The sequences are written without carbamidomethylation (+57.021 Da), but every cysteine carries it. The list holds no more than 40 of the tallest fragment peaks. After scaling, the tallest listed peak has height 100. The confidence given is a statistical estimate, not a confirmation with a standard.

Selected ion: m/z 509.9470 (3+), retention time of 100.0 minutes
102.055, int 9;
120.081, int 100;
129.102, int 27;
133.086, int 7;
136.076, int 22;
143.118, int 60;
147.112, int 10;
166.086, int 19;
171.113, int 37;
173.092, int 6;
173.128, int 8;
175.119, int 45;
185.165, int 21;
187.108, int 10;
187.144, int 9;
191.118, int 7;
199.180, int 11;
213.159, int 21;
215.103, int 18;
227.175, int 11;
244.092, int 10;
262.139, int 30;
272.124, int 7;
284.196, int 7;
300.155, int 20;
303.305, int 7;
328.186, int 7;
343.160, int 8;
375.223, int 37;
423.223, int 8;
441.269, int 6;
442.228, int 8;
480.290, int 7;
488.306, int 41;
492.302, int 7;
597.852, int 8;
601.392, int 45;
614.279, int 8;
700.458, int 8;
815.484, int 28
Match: AVEAAGDVDVLLLDK (confidence 99%)
Precursor mass error: -0.0 ppm | Intensity explained: 65%
Matched peaks: imm(E) = 102.06 | y1-18 = 129.10 | a2 = 143.12 | y1 = 147.11 | b2 = 171.11 | internal VL-28 = 185.17 | internal DV-28 = 187.11 | internal LL-28 = 199.18 | internal VL = 213.16 | internal DV = 215.10 | internal LL = 227.18 | internal AGD = 244.09 | y2 = 262.14 | internal EAA = 272.12 | b3 = 300.16 | internal DVL = 328.19 | internal AGDV = 343.16 | y3 = 375.22 | internal DVLL = 441.27 | b5 = 442.23 | y4 = 488.31 | y5 = 601.39 | b7 = 614.28 | y6 = 700.46 | y7 = 815.48

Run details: Proteins were digested with trypsin. What were the spectra measured on? Q Exactive HF.